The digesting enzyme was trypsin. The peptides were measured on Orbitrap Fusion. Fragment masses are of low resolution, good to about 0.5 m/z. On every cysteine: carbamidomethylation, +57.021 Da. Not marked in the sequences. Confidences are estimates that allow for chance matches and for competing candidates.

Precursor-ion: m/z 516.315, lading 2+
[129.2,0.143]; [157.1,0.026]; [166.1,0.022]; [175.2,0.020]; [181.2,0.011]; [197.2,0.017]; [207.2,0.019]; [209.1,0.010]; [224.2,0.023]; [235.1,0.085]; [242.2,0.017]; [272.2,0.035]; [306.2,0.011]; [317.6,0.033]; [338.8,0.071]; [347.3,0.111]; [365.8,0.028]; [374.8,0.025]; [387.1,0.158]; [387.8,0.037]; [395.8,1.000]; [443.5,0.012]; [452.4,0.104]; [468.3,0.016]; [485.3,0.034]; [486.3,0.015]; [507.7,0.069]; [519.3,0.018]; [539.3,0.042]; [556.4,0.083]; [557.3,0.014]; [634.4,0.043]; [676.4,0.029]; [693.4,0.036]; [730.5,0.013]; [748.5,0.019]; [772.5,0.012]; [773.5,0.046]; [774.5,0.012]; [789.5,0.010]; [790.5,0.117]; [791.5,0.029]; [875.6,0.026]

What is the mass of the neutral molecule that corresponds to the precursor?
1030.615 Da, the result of (m/z minus 1.00728) times 2.

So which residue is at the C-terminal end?
Arginine (R)

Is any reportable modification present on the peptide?
No, nothing to report.

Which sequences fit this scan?
* KLPHAGRPR (prob. 99%)

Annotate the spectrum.
  175.2 y1
  272.2 y2
  485.3 y4
  556.4 y5
  693.4 y6
  347.3 y6^2
  790.5 y7
  395.8 y7^2
  452.4 y8^2
  157.1 y1-H2O
  539.3 y5-NH3
  676.4 y6-NH3
  773.5 y7-NH3
  224.2 b2-H2O
  486.3 y4+i
  557.3 y5+i
  774.5 y7-NH3+i
  791.5 y7+i

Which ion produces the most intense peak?
The signal at m/z 395.8 corresponds to y7^2, namely the last 7 residues (PHAGRPR), charge 2+.

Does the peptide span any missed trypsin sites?
The count is 1, after K1.

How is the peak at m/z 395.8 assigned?
At m/z 395.8: y7^2, corresponding to the last 7 residues (PHAGRPR), charge 2+.

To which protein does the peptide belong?
Acyl-CoA ligase FadD31 (MSMEI_4200, I7G4U9), residues 159 to 167 (other genes whose proteins hold it: 1).